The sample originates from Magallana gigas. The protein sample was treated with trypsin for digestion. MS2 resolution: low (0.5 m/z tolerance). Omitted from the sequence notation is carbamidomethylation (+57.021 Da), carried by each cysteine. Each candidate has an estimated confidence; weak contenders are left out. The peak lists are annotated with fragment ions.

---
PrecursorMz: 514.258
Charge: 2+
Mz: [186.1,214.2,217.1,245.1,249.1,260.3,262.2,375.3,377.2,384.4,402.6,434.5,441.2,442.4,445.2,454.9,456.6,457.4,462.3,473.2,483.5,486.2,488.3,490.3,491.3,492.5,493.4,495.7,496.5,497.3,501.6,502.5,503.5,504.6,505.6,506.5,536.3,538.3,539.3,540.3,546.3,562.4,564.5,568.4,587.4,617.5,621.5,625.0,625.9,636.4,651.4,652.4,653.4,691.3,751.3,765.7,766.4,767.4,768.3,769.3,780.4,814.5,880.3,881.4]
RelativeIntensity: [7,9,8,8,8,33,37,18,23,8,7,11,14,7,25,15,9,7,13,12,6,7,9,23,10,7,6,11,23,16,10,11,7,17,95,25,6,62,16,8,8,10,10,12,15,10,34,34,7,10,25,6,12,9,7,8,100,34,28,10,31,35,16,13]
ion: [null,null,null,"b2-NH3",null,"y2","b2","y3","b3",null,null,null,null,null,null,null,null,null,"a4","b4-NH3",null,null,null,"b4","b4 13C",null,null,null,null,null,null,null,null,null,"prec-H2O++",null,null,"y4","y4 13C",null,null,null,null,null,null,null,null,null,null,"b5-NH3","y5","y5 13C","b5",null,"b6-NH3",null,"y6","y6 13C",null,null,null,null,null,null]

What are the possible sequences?
#1 FNDIYDLK	99%

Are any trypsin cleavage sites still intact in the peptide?
No, none.

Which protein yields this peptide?
calcium/calmodulin-dependent protein kinase (CGI_10026068, K1PZN1), residues 8 to 15 (shared; other genes: 1).